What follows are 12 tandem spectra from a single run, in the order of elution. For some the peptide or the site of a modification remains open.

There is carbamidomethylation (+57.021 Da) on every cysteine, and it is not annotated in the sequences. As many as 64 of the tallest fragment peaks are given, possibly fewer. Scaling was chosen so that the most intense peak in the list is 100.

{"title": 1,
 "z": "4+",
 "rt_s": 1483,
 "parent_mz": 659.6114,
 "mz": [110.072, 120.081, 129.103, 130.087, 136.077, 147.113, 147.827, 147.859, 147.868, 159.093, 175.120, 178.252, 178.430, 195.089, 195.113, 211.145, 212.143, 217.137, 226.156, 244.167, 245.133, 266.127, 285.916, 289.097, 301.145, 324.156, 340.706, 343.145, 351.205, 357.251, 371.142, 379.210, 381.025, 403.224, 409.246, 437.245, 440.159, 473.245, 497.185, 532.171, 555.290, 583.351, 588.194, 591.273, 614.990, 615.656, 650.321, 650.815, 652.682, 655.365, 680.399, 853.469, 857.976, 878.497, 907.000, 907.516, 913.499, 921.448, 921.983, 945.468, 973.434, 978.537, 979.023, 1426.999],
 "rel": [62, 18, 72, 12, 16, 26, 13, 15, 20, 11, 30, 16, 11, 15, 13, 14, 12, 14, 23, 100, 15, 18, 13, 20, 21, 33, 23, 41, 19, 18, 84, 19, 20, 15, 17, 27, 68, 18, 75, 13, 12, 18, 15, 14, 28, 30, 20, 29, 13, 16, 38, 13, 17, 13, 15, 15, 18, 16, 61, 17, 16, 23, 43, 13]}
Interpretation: HGAITNTKVQYRVSATDLPPELPK
Estimated probability: 0.90
Calculated mass: 2634.4129 Da
Matched intensity: 43%
Bond coverage: 10 of 23
Order not shown by the fragments: H1-G2, T5-K8, V9-D17, P20-E21
Interpreted peaks: y1 +K at 147.11, y2 +P at 244.17, y3 +L at 357.25, y5 +PE at 583.35, y6 +P at 680.40, y6++ at 340.71, y16++ at 907.00, b2 +HG at 195.09, b3 +A at 266.13, b4 +I at 379.21, b17++ at 921.98, b17+++ at 614.99, b18++ +L at 978.54, b18+++ at 652.68, y1-H2O at 129.10, y1-NH3 at 130.09, y2-H2O at 226.16, b8-H2O++ at 403.22, parent-NH3++++ at 655.37, int(PPE) at 324.16, int(LPPE) at 437.25, imm(H) at 110.07, imm(Y) at 136.08

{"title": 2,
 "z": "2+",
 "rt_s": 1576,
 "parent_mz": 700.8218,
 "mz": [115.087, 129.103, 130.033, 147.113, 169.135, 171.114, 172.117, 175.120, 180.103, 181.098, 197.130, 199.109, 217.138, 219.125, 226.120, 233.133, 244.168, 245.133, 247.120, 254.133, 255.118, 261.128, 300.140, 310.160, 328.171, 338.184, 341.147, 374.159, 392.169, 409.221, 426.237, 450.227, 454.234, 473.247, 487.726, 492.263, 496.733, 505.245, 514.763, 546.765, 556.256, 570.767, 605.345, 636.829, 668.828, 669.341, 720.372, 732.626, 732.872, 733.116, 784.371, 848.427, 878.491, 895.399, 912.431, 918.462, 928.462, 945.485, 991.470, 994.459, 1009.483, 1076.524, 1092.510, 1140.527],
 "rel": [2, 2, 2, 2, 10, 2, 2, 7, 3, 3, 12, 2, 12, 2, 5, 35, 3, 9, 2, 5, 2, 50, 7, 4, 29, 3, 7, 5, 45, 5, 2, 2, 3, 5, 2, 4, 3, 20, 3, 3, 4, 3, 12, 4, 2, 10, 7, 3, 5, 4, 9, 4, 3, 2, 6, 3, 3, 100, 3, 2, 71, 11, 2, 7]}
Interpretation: M[+15.9949]LMPQDIM[+15.9949]AYR
Estimated probability: 0.99
Calculated mass: 1399.6298 Da
Matched intensity: 85%
Bond coverage: 9 of 10
Order not shown by the fragments: M1-L2
Interpreted peaks: y1 +R at 175.12, y2 +Y at 338.18, y3 +A at 409.22, y4 +M[+15.9949] at 556.26, y5 +I at 669.34, y6 +D at 784.37, y7 +Q at 912.43, y8 +P at 1009.48, y8++ at 505.25, y9 +M at 1140.53, y9++ at 570.77, b2 +M[+15.9949]L at 261.13, b3 +M at 392.17, y4-CH4SO at 492.26, y5-CH4SO at 605.35, y6-CH4SO at 720.37, y7-CH4SO at 848.43, y7-NH3 at 895.40, y8-CH4SO at 945.49, y8-H2O at 991.47, y8-CH4SO++ at 473.25, y8-NH3++ at 496.73, y9-CH4SO at 1076.52, b2-CH4SO at 197.13, b3-CH4SO at 328.17, b3-H2O at 374.16, a2 at 233.13, parent-CH4SO++ at 668.83, int(LM-CO) at 217.14, int(PQ) at 226.12, int(LM) at 245.13, int(PQD) at 341.15, int(PQDI) at 454.23

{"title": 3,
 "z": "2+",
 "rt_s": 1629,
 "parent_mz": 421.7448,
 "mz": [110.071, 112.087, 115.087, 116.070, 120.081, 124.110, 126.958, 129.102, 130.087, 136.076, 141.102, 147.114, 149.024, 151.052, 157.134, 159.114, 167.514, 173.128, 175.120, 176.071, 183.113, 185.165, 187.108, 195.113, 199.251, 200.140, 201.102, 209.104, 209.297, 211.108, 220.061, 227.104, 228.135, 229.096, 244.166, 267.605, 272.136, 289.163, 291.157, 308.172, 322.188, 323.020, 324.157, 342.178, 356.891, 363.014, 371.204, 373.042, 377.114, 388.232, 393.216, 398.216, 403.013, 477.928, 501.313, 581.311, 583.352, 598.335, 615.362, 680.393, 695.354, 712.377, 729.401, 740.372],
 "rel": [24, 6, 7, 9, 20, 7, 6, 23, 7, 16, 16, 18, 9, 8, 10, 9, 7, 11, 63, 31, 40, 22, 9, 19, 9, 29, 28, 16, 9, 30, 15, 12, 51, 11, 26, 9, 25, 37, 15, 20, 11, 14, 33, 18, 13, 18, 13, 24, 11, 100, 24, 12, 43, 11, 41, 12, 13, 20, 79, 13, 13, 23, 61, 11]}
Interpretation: LNNIVNR
Estimated probability: 0.95
Calculated mass: 841.4770 Da
Matched intensity: 44%
Bond coverage: 6 of 6
Order not shown by the fragments: none
Interpreted peaks: y1 +R at 175.12, y2 +N at 289.16, y3 +V at 388.23, y4 +I at 501.31, y5 +N at 615.36, y6 +N at 729.40, b2 +LN at 228.14, b3 +N at 342.18, y2-NH3 at 272.14, y3-NH3 at 371.20, y5-NH3 at 598.34, y6-NH3 at 712.38, b2-NH3 at 211.11, a2 at 200.14, int(NN) at 229.10, imm(R-NH3) at 112.09

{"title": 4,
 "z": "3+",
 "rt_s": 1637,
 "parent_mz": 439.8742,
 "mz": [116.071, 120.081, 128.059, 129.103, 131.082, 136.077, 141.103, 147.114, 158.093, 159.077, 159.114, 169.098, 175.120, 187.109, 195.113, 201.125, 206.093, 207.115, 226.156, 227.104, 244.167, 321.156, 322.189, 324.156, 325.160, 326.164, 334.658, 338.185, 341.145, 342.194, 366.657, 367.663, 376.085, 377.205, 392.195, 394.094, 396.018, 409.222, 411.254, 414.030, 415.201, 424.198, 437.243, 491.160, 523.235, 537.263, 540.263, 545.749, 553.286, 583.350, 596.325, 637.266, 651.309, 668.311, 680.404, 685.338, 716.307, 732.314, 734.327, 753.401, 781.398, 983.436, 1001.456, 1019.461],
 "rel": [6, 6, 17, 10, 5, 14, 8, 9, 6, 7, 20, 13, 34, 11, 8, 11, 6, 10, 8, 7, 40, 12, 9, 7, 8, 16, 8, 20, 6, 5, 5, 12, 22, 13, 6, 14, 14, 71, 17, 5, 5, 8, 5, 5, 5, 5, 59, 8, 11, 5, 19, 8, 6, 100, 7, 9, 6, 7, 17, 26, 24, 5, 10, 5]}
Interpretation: unassigned

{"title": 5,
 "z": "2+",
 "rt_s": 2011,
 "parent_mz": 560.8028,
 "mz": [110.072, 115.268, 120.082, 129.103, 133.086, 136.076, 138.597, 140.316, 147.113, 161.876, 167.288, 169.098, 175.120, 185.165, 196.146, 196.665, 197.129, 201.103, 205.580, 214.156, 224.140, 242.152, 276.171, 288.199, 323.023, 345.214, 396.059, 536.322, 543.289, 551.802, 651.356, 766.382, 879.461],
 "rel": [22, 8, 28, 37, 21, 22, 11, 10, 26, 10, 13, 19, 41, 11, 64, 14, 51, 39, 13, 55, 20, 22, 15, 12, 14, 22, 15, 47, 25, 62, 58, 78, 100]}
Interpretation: QIIDDFITR
Estimated probability: 0.99
Calculated mass: 1119.5924 Da
Matched intensity: 52%
Bond coverage: 6 of 8
Order not shown by the fragments: Q1-I2, F6-I7
Interpreted peaks: y1 +R at 175.12, y2 +T at 276.17, y4 +FI at 536.32, y5 +D at 651.36, y6 +D at 766.38, y7 +I at 879.46, b2 +QI at 242.15, b2-H2O at 224.14, a2 at 214.16, parent-H2O++ at 551.80, imm(F) at 120.08

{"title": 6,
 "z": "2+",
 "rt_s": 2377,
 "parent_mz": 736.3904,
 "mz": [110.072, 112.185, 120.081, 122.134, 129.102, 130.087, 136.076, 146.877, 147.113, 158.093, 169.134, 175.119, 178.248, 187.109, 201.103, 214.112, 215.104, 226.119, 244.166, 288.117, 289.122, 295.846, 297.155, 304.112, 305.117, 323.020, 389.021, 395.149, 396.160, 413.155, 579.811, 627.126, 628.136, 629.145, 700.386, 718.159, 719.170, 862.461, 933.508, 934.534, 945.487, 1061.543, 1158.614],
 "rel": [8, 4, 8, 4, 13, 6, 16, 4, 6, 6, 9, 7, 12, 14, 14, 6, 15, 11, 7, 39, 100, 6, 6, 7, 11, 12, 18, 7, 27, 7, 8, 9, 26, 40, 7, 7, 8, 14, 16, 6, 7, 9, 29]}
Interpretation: DVVPQAYWLGAPR
Estimated probability: 0.90
Calculated mass: 1470.7619 Da
Matched intensity: 25%
Bond coverage: 6 of 12
Order not shown by the fragments: D1-V2, Y7-P12
Interpreted peaks: y1 +R at 175.12, y7 at 862.46, y8 +A at 933.51, y9 +Q at 1061.54, y10 +P at 1158.61, y10++ at 579.81, b2 +DV at 215.10, y1-NH3 at 158.09, a2 at 187.11, int(GAP) at 226.12, int(PQA) at 297.16, imm(Y) at 136.08

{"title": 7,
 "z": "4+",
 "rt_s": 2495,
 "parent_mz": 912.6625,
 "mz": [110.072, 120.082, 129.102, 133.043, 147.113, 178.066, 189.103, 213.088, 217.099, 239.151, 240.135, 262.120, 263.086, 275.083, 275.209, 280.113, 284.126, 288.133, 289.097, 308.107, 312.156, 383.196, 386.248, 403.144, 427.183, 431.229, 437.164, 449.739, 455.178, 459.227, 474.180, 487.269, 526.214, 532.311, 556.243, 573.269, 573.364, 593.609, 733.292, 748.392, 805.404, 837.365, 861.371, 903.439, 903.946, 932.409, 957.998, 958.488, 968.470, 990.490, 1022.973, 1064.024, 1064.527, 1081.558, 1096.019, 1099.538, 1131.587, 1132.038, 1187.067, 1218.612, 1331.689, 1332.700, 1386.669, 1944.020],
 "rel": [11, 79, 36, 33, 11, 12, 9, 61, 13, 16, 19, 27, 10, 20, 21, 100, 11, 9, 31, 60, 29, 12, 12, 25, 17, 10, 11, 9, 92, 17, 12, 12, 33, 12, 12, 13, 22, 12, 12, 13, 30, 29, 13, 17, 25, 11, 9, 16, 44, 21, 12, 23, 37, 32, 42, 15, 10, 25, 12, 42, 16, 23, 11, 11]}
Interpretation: CFFAPDVFNCQAPDTGNM[+15.9949]EVLHLYGSEEQKK
Estimated probability: 0.90
Calculated mass: 3646.6167 Da
Matched intensity: 74%
Bond coverage: 14 of 30
Order not shown by the fragments: C1-F2, P5-V7, F8-A12, P13-V20, S26-E27, E28-Q29
Interpreted peaks: y1 +K at 147.11, y2 +K at 275.21, y4 +EQ at 532.31, y6 +SE at 748.39, y7 +G at 805.40, y8 +Y at 968.47, y9 +L at 1081.56, y10 +H at 1218.61, y11 +L at 1331.69, y19++ at 1096.02, b2 +CF at 308.11, b3 +F at 455.18, b4 +A at 526.21, b7 +PDV at 837.37, y1-H2O at 129.10, y9-NH3 at 1064.53, y19-CH4SO++ at 1064.02, y21-NH3++ at 1187.07, b3-H2O at 437.16, a1 at 133.04, a2 at 280.11, a3 at 427.18, int(PD) at 213.09, int(FN) at 262.12, int(NC) at 275.08, int(APD) at 284.13, int(CQ) at 289.10, int(PDV) at 312.16, int(APDV) at 383.20, int(GSEE) at 403.14, int(PDVF) at 459.23, int(NCQA) at 474.18, int(PDVFN) at 573.27, imm(H) at 110.07, imm(F) at 120.08, y11 iso1 at 1332.70

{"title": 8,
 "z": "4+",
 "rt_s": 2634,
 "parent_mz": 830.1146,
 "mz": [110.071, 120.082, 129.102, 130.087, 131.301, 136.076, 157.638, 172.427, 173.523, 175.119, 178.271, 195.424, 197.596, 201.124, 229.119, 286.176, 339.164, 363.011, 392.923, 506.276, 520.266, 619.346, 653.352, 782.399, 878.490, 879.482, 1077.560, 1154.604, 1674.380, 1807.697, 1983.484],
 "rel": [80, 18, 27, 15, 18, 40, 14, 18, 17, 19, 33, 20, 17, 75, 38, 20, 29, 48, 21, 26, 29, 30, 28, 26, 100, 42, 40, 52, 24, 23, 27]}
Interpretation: unknown

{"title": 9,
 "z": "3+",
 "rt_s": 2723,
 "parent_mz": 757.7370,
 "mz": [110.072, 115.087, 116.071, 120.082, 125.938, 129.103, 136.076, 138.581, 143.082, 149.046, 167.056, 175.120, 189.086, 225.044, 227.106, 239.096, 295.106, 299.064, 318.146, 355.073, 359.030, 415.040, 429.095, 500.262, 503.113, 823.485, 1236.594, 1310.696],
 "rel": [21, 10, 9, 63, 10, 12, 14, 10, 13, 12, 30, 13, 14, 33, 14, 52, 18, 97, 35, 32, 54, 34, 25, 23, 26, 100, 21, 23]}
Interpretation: STFLLVYHDCVLPLLHSTR
Estimated probability: 0.90
Calculated mass: 2270.1882 Da
Matched intensity: 37%
Bond coverage: 5 of 18
Order not shown by the fragments: S1-T2, F3-H8, D9-L12, P13-L15, H16-T18
Interpreted peaks: y1 +R at 175.12, y4 +HST at 500.26, y7 +PLL at 823.49, y11 at 1310.70, b2 +ST at 189.09, b3-H2O at 318.15, imm(H) at 110.07, imm(F) at 120.08, imm(Y) at 136.08

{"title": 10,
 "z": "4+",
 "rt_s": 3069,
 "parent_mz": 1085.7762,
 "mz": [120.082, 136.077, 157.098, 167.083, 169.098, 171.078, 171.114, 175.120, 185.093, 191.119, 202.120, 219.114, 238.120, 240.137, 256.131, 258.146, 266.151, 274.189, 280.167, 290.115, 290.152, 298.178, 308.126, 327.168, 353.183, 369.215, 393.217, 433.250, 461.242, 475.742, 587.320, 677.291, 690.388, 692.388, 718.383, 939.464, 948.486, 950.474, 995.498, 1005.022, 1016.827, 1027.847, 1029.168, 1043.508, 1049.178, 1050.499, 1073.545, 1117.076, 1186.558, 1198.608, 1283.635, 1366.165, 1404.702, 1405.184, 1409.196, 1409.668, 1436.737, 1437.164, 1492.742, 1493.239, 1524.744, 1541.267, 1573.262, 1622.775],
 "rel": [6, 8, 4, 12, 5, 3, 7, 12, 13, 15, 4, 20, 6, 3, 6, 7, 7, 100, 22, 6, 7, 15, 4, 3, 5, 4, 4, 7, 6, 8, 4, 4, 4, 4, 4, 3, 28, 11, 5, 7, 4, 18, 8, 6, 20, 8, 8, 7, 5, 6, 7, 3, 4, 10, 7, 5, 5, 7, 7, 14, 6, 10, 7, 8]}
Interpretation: AFAPSLYSGLSTPPASYSM[+15.9949]YSHLPVSSLLFSDEEFRDVR
Estimated probability: 0.90
Calculated mass: 4339.0783 Da
Matched intensity: 75%
Bond coverage: 13 of 38
Order not shown by the fragments: A1-F2, P4-L6, Y7-T12, P14-M19, S21-H22, P24-D32, F35-D37
Interpreted peaks: y1 +R at 175.12, y2 +V at 274.19, y5 +FRD at 692.39, y7 +EE at 950.47, y7++ at 475.74, y16++ at 948.49, y17++ +L at 1005.02, y19++ +SH at 1117.08, y20++ +Y at 1198.61, y26++ at 1524.74, y26+++ at 1016.83, y27++ +P at 1573.26, y27+++ at 1049.18, b2 +AF at 219.11, b3 +A at 290.15, b6 +PSL at 587.32, y26-CH4SO++ at 1492.74, y27-CH4SO++ at 1541.27, a2 at 191.12, int(PS-CO) at 157.10, int(PS-H2O) at 167.08, int(AP) at 169.10, int(GL) at 171.11, int(PS) at 185.09, int(APS-H2O) at 238.12, int(SGL-H2O) at 240.14, int(APS) at 256.13, int(SGL) at 258.15, int(PPA) at 266.15, int(PSL-H2O) at 280.17, int(YSG-H2O) at 290.12, int(PSL) at 298.18, int(YSG) at 308.13, int(PPAS) at 353.18, int(APSL) at 369.22, int(PSLY) at 461.24, imm(F) at 120.08, imm(Y) at 136.08, y26-CH4SO++ iso1 at 1493.24

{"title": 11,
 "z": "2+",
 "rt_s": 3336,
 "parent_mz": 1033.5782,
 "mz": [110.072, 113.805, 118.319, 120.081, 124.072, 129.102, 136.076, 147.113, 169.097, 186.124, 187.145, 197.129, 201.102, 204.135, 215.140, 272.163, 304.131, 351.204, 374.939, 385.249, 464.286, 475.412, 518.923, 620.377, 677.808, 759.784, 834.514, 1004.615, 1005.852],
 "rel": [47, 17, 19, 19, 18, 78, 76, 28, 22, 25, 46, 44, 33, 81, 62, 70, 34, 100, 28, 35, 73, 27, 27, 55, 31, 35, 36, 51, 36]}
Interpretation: ITLGYTQADVGLTLGVLFGK
Estimated probability: 0.90
Calculated mass: 2065.1459 Da
Matched intensity: 70%
Bond coverage: 9 of 19
Order not shown by the fragments: I1-T2, L3-G4, Y5-V10, G11-L12, T13-L14, G15-V16
Interpreted peaks: y1 +K at 147.11, y2 +G at 204.14, y3 +F at 351.20, y4 +L at 464.29, y6 +GV at 620.38, y8 +TL at 834.51, y10 +GL at 1004.62, b2 +IT at 215.14, b4 +LG at 385.25, y1-H2O at 129.10, y2-H2O at 186.12, b2-H2O at 197.13, a2 at 187.15, int(TLG) at 272.16, imm(F) at 120.08, imm(Y) at 136.08

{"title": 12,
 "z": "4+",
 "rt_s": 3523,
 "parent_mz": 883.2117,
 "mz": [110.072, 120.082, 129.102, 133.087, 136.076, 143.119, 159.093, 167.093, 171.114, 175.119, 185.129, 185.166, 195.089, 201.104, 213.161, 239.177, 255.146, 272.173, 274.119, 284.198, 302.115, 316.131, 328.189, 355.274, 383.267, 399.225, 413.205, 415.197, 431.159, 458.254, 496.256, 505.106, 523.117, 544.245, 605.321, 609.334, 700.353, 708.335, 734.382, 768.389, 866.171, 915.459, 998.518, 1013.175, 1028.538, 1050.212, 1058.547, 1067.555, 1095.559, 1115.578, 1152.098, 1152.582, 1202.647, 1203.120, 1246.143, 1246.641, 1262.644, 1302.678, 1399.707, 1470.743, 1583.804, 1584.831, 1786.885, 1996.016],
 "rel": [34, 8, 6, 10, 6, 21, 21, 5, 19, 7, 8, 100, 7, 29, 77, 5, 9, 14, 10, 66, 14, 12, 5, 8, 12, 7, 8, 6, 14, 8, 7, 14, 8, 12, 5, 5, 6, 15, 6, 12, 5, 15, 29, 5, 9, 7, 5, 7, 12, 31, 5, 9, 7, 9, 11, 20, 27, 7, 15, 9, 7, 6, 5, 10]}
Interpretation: VIAVLDWELSTIGHPLSDLAHFSLFYFWPR
Estimated probability: 0.99
Calculated mass: 3528.8234 Da
Matched intensity: 82%
Bond coverage: 20 of 29
Order not shown by the fragments: V1-I2, L5-E8, S10-T11, G13-H14, P15-D18
Interpreted peaks: y1 +R at 175.12, y2 +P at 272.17, y3 +W at 458.25, y4 +F at 605.32, y5 +Y at 768.39, y6 +F at 915.46, y7 +L at 1028.54, y8 +S at 1115.58, y9 +F at 1262.64, y10 +H at 1399.71, y10++ at 700.35, y11 +A at 1470.74, y12 +L at 1583.80, y16 at 1996.02, y16++ at 998.52, y18++ +GH at 1095.56, y19++ +I at 1152.10, y21++ +ST at 1246.14, y22++ +L at 1302.68, b2 +VI at 213.16, b3 +A at 284.20, b4 +V at 383.27, y2-NH3 at 255.15, y17-NH3++ at 1058.55, a2 at 185.17, a4 at 355.27, int(AV-CO) at 143.12, int(GH-CO) at 167.09, int(AV) at 171.11, int(IA) at 185.13, int(GH) at 195.09, int(DW-CO) at 274.12, int(DW) at 302.12, int(WE) at 316.13, int(VLD) at 328.19, int(AVLD) at 399.23, int(PLSD) at 413.21, int(LDW) at 415.20, int(DWE) at 431.16, int(LDWE) at 544.25, imm(H) at 110.07, imm(F) at 120.08, imm(Y) at 136.08, imm(W) at 159.09, y21++ iso1 at 1246.64

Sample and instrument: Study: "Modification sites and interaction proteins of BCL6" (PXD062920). Sample from Homo sapiens. The study maps post-translational modification sites of the transcriptional repressor BCL6 and identifies its interacting proteins. BCL6 immunocomplexes were separated by gel, and the BCL6 band was excised and analysed by mass spectrometry. The sample: material: BCL6 immunocomplex gel band; extract: BCL6 immunoprecipitation, in-gel trypsin digest; treatment: bait: BCL6. The protease here was trypsin. Instrument: Orbitrap Fusion Lumos; fragmentation: HCD.